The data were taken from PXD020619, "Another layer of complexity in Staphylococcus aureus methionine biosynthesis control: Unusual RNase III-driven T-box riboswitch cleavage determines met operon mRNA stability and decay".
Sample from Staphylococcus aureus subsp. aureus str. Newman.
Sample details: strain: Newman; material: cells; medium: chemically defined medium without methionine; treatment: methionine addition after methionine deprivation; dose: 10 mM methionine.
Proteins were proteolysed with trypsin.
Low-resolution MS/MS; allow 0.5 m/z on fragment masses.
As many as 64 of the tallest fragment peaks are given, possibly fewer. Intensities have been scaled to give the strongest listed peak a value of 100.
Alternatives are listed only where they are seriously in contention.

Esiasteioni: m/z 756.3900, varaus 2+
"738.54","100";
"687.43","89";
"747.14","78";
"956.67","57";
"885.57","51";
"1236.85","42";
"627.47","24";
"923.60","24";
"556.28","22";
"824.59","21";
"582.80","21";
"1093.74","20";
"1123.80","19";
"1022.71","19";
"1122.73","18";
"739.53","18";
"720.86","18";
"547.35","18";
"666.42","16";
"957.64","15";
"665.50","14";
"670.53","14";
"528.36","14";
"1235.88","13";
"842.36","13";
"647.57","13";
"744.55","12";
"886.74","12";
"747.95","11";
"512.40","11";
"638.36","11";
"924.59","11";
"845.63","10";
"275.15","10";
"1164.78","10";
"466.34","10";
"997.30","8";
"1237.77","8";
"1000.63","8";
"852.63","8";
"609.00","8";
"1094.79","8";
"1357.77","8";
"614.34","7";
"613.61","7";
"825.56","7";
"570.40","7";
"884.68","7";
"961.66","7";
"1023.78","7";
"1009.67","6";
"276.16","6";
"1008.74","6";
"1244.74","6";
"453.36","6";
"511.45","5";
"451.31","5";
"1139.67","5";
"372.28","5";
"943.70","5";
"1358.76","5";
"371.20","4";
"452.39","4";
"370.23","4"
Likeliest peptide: AFEAHASQTGPFLK(+8)
ID confidence: 0.99
Elemental formula: C63[13C]6H102N16[15N]2O20; Calculated monoisotopic mass: 1510.7660 Da; Share of listed intensity explained: 39%; Bond coverage: 10 of 13; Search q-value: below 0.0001; Protein: Uncharacterized protein (NWMN_0530, A0A0H3KEM8); Position in protein: 181-194; Taxon: Staphylococcus aureus; Precursor neutral mass: 1510.765 Da; Stretches of unproven order: A1-F2, S7-Q8, P11-F12
Interpreted peaks: y4 = 512.40 | a5 = 528.36 | y10²⁺ = 547.35 | b5 = 556.28 | b6 = 627.47 | y12²⁺ = 647.57 | y6 = 670.53 | prec-H2O²⁺ = 747.14 | b8 = 842.36 | y8 = 885.57 | y8 isotope = 886.74 | b9 = 943.70 | y9 = 956.67 | y9 isotope = 957.64 | b10 = 1000.63 | y10 = 1093.74 | y10 isotope = 1094.79 | y11 = 1164.78 | b12 = 1244.74 | b13 = 1357.77 | b13 isotope = 1358.76